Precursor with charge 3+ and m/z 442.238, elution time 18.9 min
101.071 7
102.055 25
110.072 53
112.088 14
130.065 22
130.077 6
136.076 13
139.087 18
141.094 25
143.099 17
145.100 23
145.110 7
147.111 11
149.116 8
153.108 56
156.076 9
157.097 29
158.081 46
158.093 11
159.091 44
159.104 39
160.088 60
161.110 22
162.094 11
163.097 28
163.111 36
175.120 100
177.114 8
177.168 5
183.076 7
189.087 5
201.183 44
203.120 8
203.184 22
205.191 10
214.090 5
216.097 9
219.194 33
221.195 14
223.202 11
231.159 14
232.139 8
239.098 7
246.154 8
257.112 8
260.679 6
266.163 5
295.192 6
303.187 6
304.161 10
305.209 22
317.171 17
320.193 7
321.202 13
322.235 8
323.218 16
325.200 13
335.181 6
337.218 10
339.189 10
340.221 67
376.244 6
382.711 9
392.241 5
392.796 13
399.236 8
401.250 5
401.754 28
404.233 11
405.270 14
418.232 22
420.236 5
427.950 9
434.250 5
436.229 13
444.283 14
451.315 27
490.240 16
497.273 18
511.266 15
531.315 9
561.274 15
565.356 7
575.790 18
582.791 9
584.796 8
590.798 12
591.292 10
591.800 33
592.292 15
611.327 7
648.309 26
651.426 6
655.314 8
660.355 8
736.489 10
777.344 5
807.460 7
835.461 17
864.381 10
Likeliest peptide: [iTRAQ8plex]-RSESAWER
Match probability: 99%
Molecular formula: C49[13C]7H89N18[15N]O18
Explained intensity: 26%
Bond coverage: 7 of 7
Source protein: Vitellogenin domain-containing protein (C7M84_009025, A0A3R7QMW3)
Precursor neutral mass: 1323.692 Da
Interpreted peaks: {"y1+": 175.120, "y2+": 304.161, "y3+": 490.240, "y4+": 561.274, "y5+": 648.309, "y6+": 777.344, "y7+": 864.381, "b1++": 231.159, "b4++": 382.711, "b5+": 835.461, "b5++": 418.232, "b6++": 511.266, "b7++": 575.790, "y1-NH3+": 158.093, "b2-NH3+": 531.315, "b2-NH3++": 266.163, "b3-NH3+": 660.355, "a5+": 807.460, "precursor-H2O+++": 436.229, "Imm-E": 102.055, "Imm-R-NH3": 112.088, "Imm-W": 159.091, "tag ion": 305.209}

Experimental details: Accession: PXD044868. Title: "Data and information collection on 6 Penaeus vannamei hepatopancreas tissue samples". The sample material stems from Penaeus vannamei. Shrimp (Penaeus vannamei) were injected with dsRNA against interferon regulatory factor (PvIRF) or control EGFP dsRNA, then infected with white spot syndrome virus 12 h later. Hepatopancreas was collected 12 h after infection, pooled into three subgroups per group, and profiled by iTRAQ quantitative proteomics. Sample conditions: material: hepatopancreas; treatment: white spot syndrome virus infection; time: 12 h post infection. Enzyme: trypsin. Acquired on Q Exactive HF.